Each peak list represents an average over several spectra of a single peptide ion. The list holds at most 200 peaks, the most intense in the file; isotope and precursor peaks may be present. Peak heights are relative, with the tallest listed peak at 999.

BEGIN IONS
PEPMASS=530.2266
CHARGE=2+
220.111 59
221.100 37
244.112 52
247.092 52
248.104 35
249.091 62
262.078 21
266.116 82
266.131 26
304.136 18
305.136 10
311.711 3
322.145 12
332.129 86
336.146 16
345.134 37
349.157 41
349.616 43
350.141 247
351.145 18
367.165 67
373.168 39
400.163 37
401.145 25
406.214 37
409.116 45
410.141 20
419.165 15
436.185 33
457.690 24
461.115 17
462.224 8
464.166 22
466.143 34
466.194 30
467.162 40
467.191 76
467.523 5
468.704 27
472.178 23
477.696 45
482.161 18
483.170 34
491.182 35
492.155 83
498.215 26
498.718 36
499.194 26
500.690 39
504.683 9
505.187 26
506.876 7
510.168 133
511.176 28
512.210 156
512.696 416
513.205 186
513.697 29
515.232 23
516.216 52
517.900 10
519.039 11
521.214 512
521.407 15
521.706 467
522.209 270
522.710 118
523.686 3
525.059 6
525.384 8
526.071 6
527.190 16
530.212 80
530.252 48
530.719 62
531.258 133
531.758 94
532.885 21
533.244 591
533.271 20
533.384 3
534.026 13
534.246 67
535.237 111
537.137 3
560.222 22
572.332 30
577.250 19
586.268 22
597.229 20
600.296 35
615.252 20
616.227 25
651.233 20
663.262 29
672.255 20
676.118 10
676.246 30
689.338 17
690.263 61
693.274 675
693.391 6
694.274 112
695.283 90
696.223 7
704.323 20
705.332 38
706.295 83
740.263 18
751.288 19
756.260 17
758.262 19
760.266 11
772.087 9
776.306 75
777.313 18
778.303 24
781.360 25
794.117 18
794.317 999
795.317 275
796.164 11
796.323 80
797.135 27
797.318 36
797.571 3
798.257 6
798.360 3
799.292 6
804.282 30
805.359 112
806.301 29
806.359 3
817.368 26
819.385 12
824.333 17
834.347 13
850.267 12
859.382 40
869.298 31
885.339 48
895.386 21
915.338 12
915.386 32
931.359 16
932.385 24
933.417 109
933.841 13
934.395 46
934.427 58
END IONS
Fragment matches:
248.104: b2-H2O
249.091: b2-NH3
262.078: int TC[Carbamidomethyl]
266.131: b2
349.157: b3-H2O
350.141: b3-NH3
351.145: b3-NH3 M+1
367.165: b3
419.165: y3-NH3
436.185: y3
457.690: y7-NH3²⁺
466.194: y7²⁺
499.194: a4
510.168: b4-NH3
511.176: b4-NH3 M+1
515.232: y4-H2O
516.216: y4-NH3
521.214: precursor-H2O²⁺
521.706: precursor-NH3²⁺
522.209: precursor-NH3²⁺ M+1
522.710: precursor-NH3²⁺ M+2
527.190: b4
530.212: precursor²⁺
530.719: precursor²⁺ M+1
533.244: y4
676.246: y5-NH3
693.274: y5
694.274: y5 M+1
695.283: y5 M+2
776.306: y6-H2O
777.313: y6-H2O M+1
794.317: y6
795.317: y6 M+1
796.323: y6 M+2
797.318: y6 M+3
885.339: b7
931.359: y7
Candidate peptides: {"QHTC[Carbamidomethyl]PTC[Carbamidomethyl]R": "99%"}
Mods: carbamidomethylation on C4 and carbamidomethylation on C7 | Formula: C40H66N16O14S2 | Intensity explained: 57% | Bond coverage: 6 of 7

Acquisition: Source species: Zea mays. Ions fragmented via CID.